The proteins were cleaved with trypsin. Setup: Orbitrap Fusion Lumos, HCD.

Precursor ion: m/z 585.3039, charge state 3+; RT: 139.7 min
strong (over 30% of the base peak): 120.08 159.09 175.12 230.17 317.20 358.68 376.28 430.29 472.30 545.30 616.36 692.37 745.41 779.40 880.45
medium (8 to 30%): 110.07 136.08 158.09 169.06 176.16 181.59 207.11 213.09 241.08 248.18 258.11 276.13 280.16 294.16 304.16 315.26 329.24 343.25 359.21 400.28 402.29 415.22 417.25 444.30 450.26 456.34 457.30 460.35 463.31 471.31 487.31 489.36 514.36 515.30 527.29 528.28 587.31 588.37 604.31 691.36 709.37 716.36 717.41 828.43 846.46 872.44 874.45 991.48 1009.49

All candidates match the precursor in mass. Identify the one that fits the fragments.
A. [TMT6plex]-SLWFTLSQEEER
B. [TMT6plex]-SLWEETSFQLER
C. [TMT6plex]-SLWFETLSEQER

Candidate B. b and y ions matched in the spectrum: 6 for A, 13 for B and 6 for C.

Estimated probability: 0.99
Peak labels:
120.08 F immonium
158.09 y1-NH3
159.09 W immonium
175.12 y1
230.17 intact tag
276.13 internal FQ
304.16 y2
317.20 b1
402.29 a2
417.25 y3
430.29 b2
527.29 y4-H2O
528.28 y4-NH3
545.30 y4
588.37 a3
616.36 b3
692.37 y5
717.41 a4
745.41 b4
779.40 y6
846.46 a5
874.45 b5
880.45 y7
991.48 y8-H2O
1009.49 y8